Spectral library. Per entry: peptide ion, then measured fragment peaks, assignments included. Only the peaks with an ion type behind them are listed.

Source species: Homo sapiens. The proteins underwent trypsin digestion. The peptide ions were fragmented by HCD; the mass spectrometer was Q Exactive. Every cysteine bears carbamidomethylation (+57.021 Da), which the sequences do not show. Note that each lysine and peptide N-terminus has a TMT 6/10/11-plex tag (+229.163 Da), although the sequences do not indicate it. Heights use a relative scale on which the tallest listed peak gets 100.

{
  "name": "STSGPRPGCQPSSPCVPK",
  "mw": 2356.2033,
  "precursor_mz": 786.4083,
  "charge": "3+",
  "mzs": [230.0953, 230.1701, 258.0903, 289.2069, 317.2028, 357.1596, 376.2751, 408.2321, 443.1710, 473.3279, 505.2809, 562.3052, 565.2838, 572.3959, 629.3129, 721.3561, 764.8723, 780.4042, 798.4289, 829.4791, 893.4121, 916.5118, 942.9487, 1021.0150],
  "intensities": [4, 36, 5, 3, 10, 3, 11, 4, 4, 100, 5, 5, 3, 5, 10, 3, 17, 12, 23, 22, 19, 5, 4, 4],
  "assignment": ["internal-PC-CO", "intact tag", "internal-PC", "a1", "b1", "internal-PCV", "y1", "b6++", "internal-PGCQ", "y2", "b3", "b4", "b9++", "y3", "b10++", "b12++", "b13++", "precursor-H2O+++", "b6-NH3", "y5", "b15++", "y6", "b16++", "y17++"]
}
Probability correct: 0.99

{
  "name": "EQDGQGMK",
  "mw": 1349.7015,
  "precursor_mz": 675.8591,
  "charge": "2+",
  "mzs": [230.1701, 331.2175, 359.2117, 376.2749, 487.2715, 507.3148, 564.3375, 602.2983, 659.3227, 666.8541, 667.3466, 749.4176, 759.3858, 787.3770, 844.3997, 864.4432, 992.5048],
  "intensities": [89, 21, 42, 39, 26, 10, 29, 100, 8, 8, 7, 65, 8, 25, 9, 21, 21],
  "assignment": ["intact tag", "a1", "b1", "y1", "b2", "y2", "y3", "b3", "b4", "precursor-H2O++", "precursor-NH3++", "y5", "a5", "b5", "b6", "y6", "y7"]
}
Probability correct: 0.99

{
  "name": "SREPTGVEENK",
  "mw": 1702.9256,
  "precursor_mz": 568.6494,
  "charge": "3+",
  "mzs": [230.1704, 237.1557, 301.6771, 376.2762, 400.7260, 415.2402, 429.2375, 456.2763, 473.2973, 478.7722, 490.3200, 543.2916, 562.6458, 585.3204, 601.3505, 602.3421, 607.8140, 619.3619, 664.8336, 665.3334, 730.3946, 748.4060, 783.4205, 840.4411, 857.4645, 904.4967, 939.5088, 1057.5853, 1085.5802, 1102.5908],
  "intensities": [100, 18, 22, 37, 4, 4, 27, 14, 6, 11, 52, 29, 18, 59, 11, 11, 23, 46, 10, 14, 12, 50, 14, 41, 12, 12, 11, 4, 10, 16],
  "assignment": ["intact tag", "b2++", "b3++", "y1", "b5++", "y5-H2O++", "b6++", "b2-NH3", "b2", "b7++", "y2", "b8++", "precursor-H2O+++", "b3-NH3", "y3-H2O", "b3", "b9++", "y3", "b10++", "b10++ 13C", "y4-H2O", "y4", "b5-NH3", "b6-NH3", "b6", "y6", "b7-NH3", "a8", "b8", "y8"]
}
Probability correct: 0.99

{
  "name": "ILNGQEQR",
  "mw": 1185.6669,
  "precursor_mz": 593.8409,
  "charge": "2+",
  "mzs": [158.0925, 175.1190, 230.1701, 286.1508, 303.1776, 315.2593, 343.2542, 456.3382, 542.3828, 570.3823, 585.3273, 617.2986, 627.4031, 714.3163, 727.4655, 731.3431, 755.4613, 827.3974, 844.4274, 856.5091, 867.4741, 884.5042],
  "intensities": [9, 29, 100, 12, 48, 29, 41, 26, 3, 17, 9, 10, 15, 7, 12, 14, 24, 5, 37, 10, 4, 20],
  "assignment": ["y1-NH3", "y1", "intact tag", "y2-NH3", "y2", "a1", "b1", "b2", "a3", "b3", "precursor-NH3++", "y5", "b4", "y6-NH3", "a5", "y6", "b5", "y7-NH3", "y7", "a6", "b6-NH3", "b6"]
}
Probability correct: 0.99

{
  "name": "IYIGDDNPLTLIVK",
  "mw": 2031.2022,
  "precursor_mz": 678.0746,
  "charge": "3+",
  "mzs": [173.0559, 183.1494, 187.1443, 211.1443, 215.1391, 230.0770, 230.1704, 288.0827, 294.1814, 312.1923, 315.2598, 343.2545, 345.1040, 376.2759, 402.1252, 475.3446, 478.3232, 506.3181, 588.4288, 591.4071, 619.4023, 676.4234, 701.5128, 791.4510, 802.5607, 906.4778, 915.6445, 992.5250, 1002.5100, 1003.4957, 1020.5203, 1117.5713, 1313.6997],
  "intensities": [2, 11, 5, 4, 6, 4, 25, 3, 36, 7, 6, 17, 2, 55, 3, 87, 3, 28, 37, 3, 27, 10, 16, 18, 26, 40, 1, 9, 4, 9, 100, 2, 5],
  "assignment": ["internal-GD", "internal-PL-CO", "internal-LT-CO", "internal-PL", "internal-LT", "internal-DN", "intact tag", "internal-GDD", "internal-PLT-H2O", "internal-PLT", "a1", "b1", "internal-DDN", "y1", "internal-GDDN", "y2", "a2", "b2", "y3", "a3", "b3", "b4", "y4", "b5", "y5", "b6", "y6", "a7", "b7-H2O", "b7-NH3", "b7", "b8", "b10-H2O"]
}
Probability correct: 0.99

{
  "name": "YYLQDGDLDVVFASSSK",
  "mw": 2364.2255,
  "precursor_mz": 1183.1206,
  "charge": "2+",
  "mzs": [230.1705, 365.2394, 376.2761, 393.2339, 401.1681, 463.3082, 528.3034, 550.3404, 556.2977, 637.3726, 641.3860, 669.3818, 708.4098, 769.4448, 797.4416, 855.4781, 912.4674, 954.5472, 1053.6132, 1066.5063, 1084.5165, 1168.6390, 1174.6156, 1197.6021, 1281.7263, 1312.6259, 1411.6898, 1453.7793, 1510.7579, 1568.8046, 1657.8263, 1809.9512],
  "intensities": [100, 25, 24, 59, 2, 17, 21, 18, 58, 29, 9, 28, 20, 5, 16, 28, 46, 17, 14, 2, 24, 6, 7, 5, 8, 33, 12, 14, 8, 5, 4, 2],
  "assignment": ["intact tag", "a1", "y1", "b1", "internal-DGDL", "y2", "a2", "y3", "b2", "y4", "a3", "b3", "y5", "a4", "b4", "y6", "b5", "y7", "y8", "b7-H2O", "b7", "y9", "precursor-NH3++", "b8", "y10", "b9", "b10", "y12", "b11", "y13", "b12", "y15"]
}
Probability correct: 0.99